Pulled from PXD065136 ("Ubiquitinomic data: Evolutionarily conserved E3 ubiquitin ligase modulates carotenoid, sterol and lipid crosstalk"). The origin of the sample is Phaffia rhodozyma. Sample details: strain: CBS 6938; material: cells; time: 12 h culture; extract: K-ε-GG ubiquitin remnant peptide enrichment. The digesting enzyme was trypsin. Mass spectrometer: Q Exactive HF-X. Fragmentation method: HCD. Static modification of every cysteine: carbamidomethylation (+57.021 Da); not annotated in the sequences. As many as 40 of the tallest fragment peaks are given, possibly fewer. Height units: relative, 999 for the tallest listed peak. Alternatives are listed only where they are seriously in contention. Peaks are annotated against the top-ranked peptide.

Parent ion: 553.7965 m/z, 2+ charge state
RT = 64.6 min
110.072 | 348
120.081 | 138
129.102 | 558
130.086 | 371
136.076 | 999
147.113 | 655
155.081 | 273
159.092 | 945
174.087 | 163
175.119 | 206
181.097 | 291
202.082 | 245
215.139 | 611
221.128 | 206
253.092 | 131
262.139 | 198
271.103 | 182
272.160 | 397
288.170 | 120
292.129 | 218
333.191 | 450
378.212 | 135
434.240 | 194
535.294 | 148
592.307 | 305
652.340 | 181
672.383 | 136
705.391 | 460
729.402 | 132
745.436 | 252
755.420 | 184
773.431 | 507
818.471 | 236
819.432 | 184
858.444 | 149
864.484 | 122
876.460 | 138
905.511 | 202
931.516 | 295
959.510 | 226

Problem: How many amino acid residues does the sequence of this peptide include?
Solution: Residues: 10.

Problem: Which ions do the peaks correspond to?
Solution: {"y1-H2O": 129.102, "y1-NH3": 130.086, "y1": 147.113, "imm(W)": 159.092, "a2": 174.087, "b2": 202.082, "b3-H2O": 271.103, "internal LGT": 272.160, "y2": 333.191, "y3": 434.240, "y5": 592.307, "y6": 705.391, "y7": 818.471, "y8": 905.511}

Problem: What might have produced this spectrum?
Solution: NSSILGTTWK
Certainty: 99%

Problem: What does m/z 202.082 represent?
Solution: Identity of m/z 202.082: b2 - the first 2 residues (NS), charge 1+.

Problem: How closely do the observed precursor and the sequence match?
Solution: Theory gives m/z 553.7957; the error is then +1.5 ppm.

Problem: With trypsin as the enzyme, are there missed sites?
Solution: Missed cleavages: none.

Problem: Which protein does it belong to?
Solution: Ribose-5-phosphate isomerase (A0A0F7SIG7), residues 162 to 171.